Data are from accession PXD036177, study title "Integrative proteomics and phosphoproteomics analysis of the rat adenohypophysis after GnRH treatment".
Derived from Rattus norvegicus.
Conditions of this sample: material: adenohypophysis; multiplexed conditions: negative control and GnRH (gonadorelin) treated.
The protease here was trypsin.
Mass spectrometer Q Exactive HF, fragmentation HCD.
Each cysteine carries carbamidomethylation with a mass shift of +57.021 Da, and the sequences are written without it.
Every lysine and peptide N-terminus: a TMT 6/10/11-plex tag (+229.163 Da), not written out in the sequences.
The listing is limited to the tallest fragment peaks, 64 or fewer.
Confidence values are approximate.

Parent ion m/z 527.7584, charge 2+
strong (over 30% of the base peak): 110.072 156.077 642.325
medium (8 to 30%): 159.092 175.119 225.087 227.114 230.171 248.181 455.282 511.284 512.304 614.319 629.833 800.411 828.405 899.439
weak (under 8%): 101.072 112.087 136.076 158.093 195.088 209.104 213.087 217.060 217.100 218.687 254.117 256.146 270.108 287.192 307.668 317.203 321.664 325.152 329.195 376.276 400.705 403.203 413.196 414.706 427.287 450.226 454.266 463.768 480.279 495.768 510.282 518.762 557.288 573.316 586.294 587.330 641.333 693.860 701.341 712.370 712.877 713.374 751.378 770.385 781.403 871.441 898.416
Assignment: SHGMWAH
Posterior probability: 98%
Lower-ranked matches: none found
PTMs: only the fixed ones; Chemical formula: C44[13C]4H68N13[15N]O11S; Theoretical neutral mass: 1053.5017 Da; Cleavages seen: 6 of 6; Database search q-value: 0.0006; Protein: Arginyl-tRNA--protein transferase 1 (Ate1, A0A8I6AL43); Organism: Rattus norvegicus; Measured neutral mass: 1053.502 Da; Residues the ladder does not order: none
Identified fragments: {"110.072": "imm(H)", "156.077": "y1", "159.092": "imm(W)", "195.088": "internal HG", "209.104": "y2-H2O", "227.114": "y2", "230.171": "tag ion", "317.203": "b1", "321.664": "b4++", "413.196": "y3", "414.706": "b5++", "450.226": "b6++", "454.266": "b2", "511.284": "b3", "642.325": "b4", "800.411": "a5", "828.405": "b5", "871.441": "a6", "899.439": "b6"}